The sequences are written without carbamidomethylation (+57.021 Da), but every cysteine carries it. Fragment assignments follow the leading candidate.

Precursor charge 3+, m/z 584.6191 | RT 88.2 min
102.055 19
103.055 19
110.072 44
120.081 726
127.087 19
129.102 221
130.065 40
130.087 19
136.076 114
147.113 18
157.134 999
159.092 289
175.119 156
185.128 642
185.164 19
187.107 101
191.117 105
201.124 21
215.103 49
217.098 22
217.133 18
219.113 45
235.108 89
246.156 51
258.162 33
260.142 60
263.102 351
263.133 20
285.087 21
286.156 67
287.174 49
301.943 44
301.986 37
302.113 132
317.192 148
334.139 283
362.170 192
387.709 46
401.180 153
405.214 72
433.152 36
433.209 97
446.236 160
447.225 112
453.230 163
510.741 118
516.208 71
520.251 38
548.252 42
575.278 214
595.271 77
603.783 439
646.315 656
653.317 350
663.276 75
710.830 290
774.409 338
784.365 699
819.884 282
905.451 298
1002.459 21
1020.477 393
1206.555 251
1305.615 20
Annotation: 175.12 is y1 | 246.16 is y2 | 317.19 is y3 | 446.24 is y4 | 575.28 is y5 | 646.32 is y6 | 774.41 is y7 | 387.71 is y7++ | 905.45 is y8 | 453.23 is y8++ | 1020.48 is y9 | 510.74 is y9++ | 1206.56 is y10 | 603.78 is y10++ | 1305.62 is y11 | 653.32 is y11++ | 710.83 is y12++ | 784.37 is y13++ | 819.88 is y14++ | 185.13 is b2 | 447.23 is b4 | 1002.46 is y9-H2O | 595.27 is y10-NH3++ | 157.13 is a2 | 187.11 is DV-CO internal | 191.12 is AF-CO internal | 215.10 is DV internal | 219.11 is AF internal | 235.11 is FD-CO internal | 258.16 is VW-CO internal | 260.14 is MK internal | 263.10 is FD internal | 286.16 is VW internal | 302.11 is WD internal | 334.14 is AFD internal | 362.17 is FDV internal | 401.18 is DVW internal | 433.15 is WDM internal | 433.21 is AFDV internal | 516.21 is DVWD internal | 548.25 is FDVW internal | 102.06 is Imm-E | 120.08 is Imm-F | 159.09 is Imm-W
Call: LAFDVWDMKAEEAAR
Match confidence: very high
Mods: none
Chemical formula: C78H118N20O24S
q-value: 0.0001
Observed mass: 1750.835 Da
Residues the ladder does not order: none

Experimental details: The sample is from Arabidopsis thaliana. The sample: strain: Columbia-0; genotype: wild type. Proteolysis: trypsin. Instrument: Q Exactive HF; fragmentation: HCD.